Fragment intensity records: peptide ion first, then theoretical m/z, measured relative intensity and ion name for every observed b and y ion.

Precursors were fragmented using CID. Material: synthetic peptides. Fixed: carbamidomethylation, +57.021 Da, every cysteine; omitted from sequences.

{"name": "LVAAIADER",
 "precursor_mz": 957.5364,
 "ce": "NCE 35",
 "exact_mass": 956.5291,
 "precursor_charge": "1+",
 "mz_array": [304.162, 355.234, 419.188, 468.318, 490.226, 603.310, 654.382, 674.347, 745.384, 783.425, 844.452],
 "intensity_array": [1000, 110, 60, 70, 70, 40, 70, 130, 90, 80, 180],
 "label": ["y2", "b4", "y3", "b5", "y4", "y5", "b7", "y6", "y7", "b8", "y8"]}

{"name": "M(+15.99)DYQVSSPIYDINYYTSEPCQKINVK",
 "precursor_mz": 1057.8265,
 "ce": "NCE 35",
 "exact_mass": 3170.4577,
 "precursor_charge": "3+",
 "mz_array": [426.133, 473.308, 554.192, 601.814, 653.260, 740.292, 827.324, 872.422, 924.377, 928.964, 986.545, 1037.461, 1124.551, 1173.078, 1202.620, 1216.594, 1260.110, 1303.667, 1309.644, 1373.673, 1455.205, 1466.731],
 "intensity_array": [60, 20, 60, 10, 120, 30, 40, 30, 20, 30, 60, 20, 20, 500, 10, 290, 1000, 20, 390, 190, 80, 10],
 "label": ["b3", "y4", "b4", "y10++", "b5", "b6", "b7", "y14++", "b8", "y15++", "y8", "b9", "y18++", "y19++", "y10", "y20++", "y21++", "y11", "y22++", "y23++", "y24++", "y12"]}

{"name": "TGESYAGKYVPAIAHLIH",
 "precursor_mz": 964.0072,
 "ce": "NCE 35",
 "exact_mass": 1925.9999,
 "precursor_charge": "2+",
 "mz_array": [382.245, 485.795, 519.304, 538.214, 567.327, 590.341, 609.251, 631.374, 659.885, 666.273, 669.340, 695.404, 703.425, 704.859, 773.388, 774.462, 776.935, 794.368, 820.451, 829.930, 871.515, 884.973, 886.473, 913.483, 970.583, 1056.500, 1133.647, 1153.552, 1224.589, 1261.742, 1318.763, 1337.674, 1389.800, 1408.711, 1545.770, 1552.863, 1658.854, 1771.938],
 "intensity_array": [30, 10, 40, 20, 20, 100, 30, 10, 10, 20, 20, 30, 30, 40, 350, 100, 40, 100, 200, 730, 550, 30, 1000, 40, 40, 450, 250, 10, 40, 50, 150, 160, 70, 130, 30, 10, 80, 110],
 "label": ["y3", "y9++", "y4", "b5", "y10++", "y5", "b6", "y11++", "y12++", "b7", "b13++", "y13++", "y6", "b14++", "b15++", "y7", "y14++", "b8", "y15++", "b16++", "y8", "y16++", "b17++", "y17++", "y9", "b10", "y10", "b11", "b12", "y11", "y12", "b13", "y13", "b14", "b15", "y14", "b16", "b17"]}

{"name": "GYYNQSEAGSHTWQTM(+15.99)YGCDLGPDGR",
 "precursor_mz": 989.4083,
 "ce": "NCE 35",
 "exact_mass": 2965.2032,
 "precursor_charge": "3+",
 "mz_array": [384.155, 444.220, 445.195, 498.198, 501.242, 555.238, 597.744, 614.326, 626.257, 628.755, 679.279, 713.289, 729.353, 741.308, 743.308, 805.337, 836.348, 842.332, 855.861, 886.872, 889.383, 913.369, 929.378, 946.405, 955.401, 970.390, 998.917, 1010.910, 1027.428, 1039.421, 1057.422, 1062.947, 1109.468, 1127.468, 1170.984, 1176.950, 1194.481, 1233.492, 1235.013, 1256.503, 1262.002, 1292.035, 1295.529, 1310.529, 1357.551, 1368.042, 1373.566, 1396.553, 1455.098, 1481.608, 1485.610, 1609.667, 1710.714, 1857.750],
 "intensity_array": [30, 230, 30, 40, 600, 40, 20, 480, 150, 40, 200, 70, 190, 40, 160, 130, 50, 110, 160, 60, 190, 210, 590, 740, 270, 180, 60, 200, 870, 60, 30, 580, 760, 310, 890, 220, 90, 1000, 110, 270, 360, 660, 80, 20, 300, 440, 400, 10, 20, 130, 80, 150, 50, 20],
 "label": ["b3", "y4", "y8++", "b4", "y5", "y10++", "b11++", "y6", "b5", "y11++", "y12++", "b6", "y7", "b13++", "y13++", "b14++", "y14++", "b7", "b15++", "y15++", "y8", "b8", "b16++", "y9", "y16++", "b9", "y17++", "b17++", "y18++", "b18++", "b10", "y19++", "y10", "y20++", "y21++", "b20++", "b11", "b21++", "y22++", "y11", "b22++", "y23++", "b12", "b23++", "y12", "b24++", "y24++", "b25++", "y25++", "b13", "y13", "b14", "b15", "b16"]}

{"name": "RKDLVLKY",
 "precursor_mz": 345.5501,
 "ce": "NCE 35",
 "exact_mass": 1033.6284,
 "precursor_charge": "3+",
 "mz_array": [182.081, 200.619, 257.161, 261.668, 285.203, 306.695, 310.176, 318.210, 363.237, 400.230, 423.260, 427.285, 513.314, 522.329, 612.383, 635.413, 725.467],
 "intensity_array": [120, 160, 120, 40, 80, 140, 60, 30, 10, 130, 1000, 160, 40, 110, 40, 30, 60],
 "label": ["y1", "b3++", "b4++", "y4++", "b2", "b5++", "y2", "y5++", "b6++", "b3", "y3", "b7++", "b4", "y4", "b5", "y5", "b6"]}

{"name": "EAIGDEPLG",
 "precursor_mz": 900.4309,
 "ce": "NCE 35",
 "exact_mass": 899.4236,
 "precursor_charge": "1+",
 "mz_array": [286.176, 314.171, 415.219, 486.219, 530.246, 587.267, 615.262, 700.351, 712.315, 771.388, 825.399],
 "intensity_array": [320, 20, 270, 100, 20, 370, 1000, 940, 90, 30, 650],
 "label": ["y3", "b3", "y4", "b5", "y5", "y6", "b6", "y7", "b7", "y8", "b8"]}

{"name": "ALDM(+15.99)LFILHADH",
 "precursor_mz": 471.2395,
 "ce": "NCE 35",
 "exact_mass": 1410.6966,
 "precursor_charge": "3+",
 "mz_array": [185.128, 296.646, 300.155, 342.141, 353.188, 426.722, 479.200, 483.264, 535.789, 556.781, 560.275, 571.307, 592.284, 614.295, 628.821, 670.837, 705.368, 707.343, 820.427, 852.436],
 "intensity_array": [90, 20, 20, 20, 80, 80, 30, 50, 10, 110, 10, 60, 30, 1000, 420, 50, 10, 20, 10, 10],
 "label": ["b2", "y5++", "b3", "y3", "y6++", "y7++", "y4", "y8++", "b9++", "y9++", "b5", "b10++", "y5", "y10++", "b11++", "y11++", "y6", "b6", "b7", "y7"]}

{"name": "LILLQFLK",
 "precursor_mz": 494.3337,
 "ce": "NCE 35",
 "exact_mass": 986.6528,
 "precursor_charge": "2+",
 "mz_array": [227.175, 340.259, 381.250, 407.265, 453.344, 535.324, 581.402, 648.408, 728.471, 761.492, 841.555, 874.576],
 "intensity_array": [260, 80, 40, 40, 50, 80, 20, 180, 20, 1000, 50, 20],
 "label": ["b2", "b3", "y6++", "y3", "b4", "y4", "b5", "y5", "b6", "y6", "b7", "y7"]}

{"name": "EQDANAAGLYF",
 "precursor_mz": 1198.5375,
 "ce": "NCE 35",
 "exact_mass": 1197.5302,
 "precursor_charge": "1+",
 "mz_array": [373.135, 444.173, 499.255, 558.215, 570.292, 629.253, 641.329, 700.290, 755.372, 757.311, 826.409, 870.395, 941.436, 1033.458],
 "intensity_array": [20, 30, 20, 20, 40, 110, 50, 140, 90, 40, 30, 500, 30, 1000],
 "label": ["b3", "b4", "y4", "b5", "y5", "b6", "y6", "b7", "y7", "b8", "y8", "b9", "y9", "b10"]}